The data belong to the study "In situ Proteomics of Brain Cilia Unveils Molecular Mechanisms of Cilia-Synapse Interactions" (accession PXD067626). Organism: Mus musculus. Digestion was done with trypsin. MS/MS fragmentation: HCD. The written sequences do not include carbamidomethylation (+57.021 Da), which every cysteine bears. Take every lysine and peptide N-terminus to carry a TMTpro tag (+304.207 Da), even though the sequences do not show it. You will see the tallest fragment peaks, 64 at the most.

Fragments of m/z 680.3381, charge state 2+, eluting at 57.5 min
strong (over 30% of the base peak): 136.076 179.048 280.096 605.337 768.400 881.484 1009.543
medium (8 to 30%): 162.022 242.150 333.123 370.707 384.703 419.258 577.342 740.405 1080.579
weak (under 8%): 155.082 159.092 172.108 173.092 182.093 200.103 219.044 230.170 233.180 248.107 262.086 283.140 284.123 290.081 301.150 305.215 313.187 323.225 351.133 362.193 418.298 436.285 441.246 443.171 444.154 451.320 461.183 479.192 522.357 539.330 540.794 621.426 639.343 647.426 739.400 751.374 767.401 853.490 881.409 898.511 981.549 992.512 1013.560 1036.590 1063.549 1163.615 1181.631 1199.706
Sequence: NWYIQATC, firm
Precursor mass error: +0.2 ppm
Explained intensity: 82%
Fragment matches:
136.076  immonium Y
155.082  internal AT-H2O
159.092  immonium W
172.108  internal QA-CO
173.092  internal AT
179.048  y1
200.103  internal QA
242.150  internal IQ
262.086  y2-H2O
280.096  y2
283.140  internal QAT-H2O
301.150  internal QAT
305.215  intact tag
313.187  internal IQA
333.123  y3-H2O
351.133  y3
419.258  b1
461.183  y4-H2O
479.192  y4
577.342  a2
605.337  b2
740.405  a3
751.374  b3-NH3
768.400  b3
853.490  a4
881.484  b4
981.549  a5
992.512  b5-NH3
1009.543  b5
1063.549  b6-NH3
1080.579  b6
1163.615  b7-H2O
1181.631  b7